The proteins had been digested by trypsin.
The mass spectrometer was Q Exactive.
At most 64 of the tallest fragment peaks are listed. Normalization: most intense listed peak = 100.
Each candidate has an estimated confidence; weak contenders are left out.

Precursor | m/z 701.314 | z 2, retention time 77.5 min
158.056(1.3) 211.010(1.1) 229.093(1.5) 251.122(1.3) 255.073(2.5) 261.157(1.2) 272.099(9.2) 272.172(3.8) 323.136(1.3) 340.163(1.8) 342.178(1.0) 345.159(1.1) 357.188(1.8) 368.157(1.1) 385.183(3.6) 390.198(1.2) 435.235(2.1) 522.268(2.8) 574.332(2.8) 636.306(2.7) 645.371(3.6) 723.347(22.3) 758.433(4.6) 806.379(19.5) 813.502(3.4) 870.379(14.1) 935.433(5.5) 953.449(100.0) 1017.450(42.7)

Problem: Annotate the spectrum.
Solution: 953.449 y8-CH4SO, 1017.450 y8, 723.347 y6, 806.379 y7-CH4SO, 870.379 y7, 272.099 b2, 272.172 y2, 385.183 b3, 522.268 y4, 636.306 y5, 255.073 b2-NH3, 435.235 y3, 357.188 a3, 158.056 b1, 368.157 b3-NH3

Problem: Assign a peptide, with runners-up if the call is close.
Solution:
  [Carbamyl]-NNIFM[Oxidation]SNSYPR, probability 85%

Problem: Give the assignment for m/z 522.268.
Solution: m/z 522.268, ion y4, the last 4 residues (SYPR), charge 1+.

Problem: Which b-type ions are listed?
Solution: b1, b2 and b3.

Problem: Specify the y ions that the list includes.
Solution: y2, y3, y4, y5, y6, y7 and y8.

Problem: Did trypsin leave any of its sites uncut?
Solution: Missed sites: 0.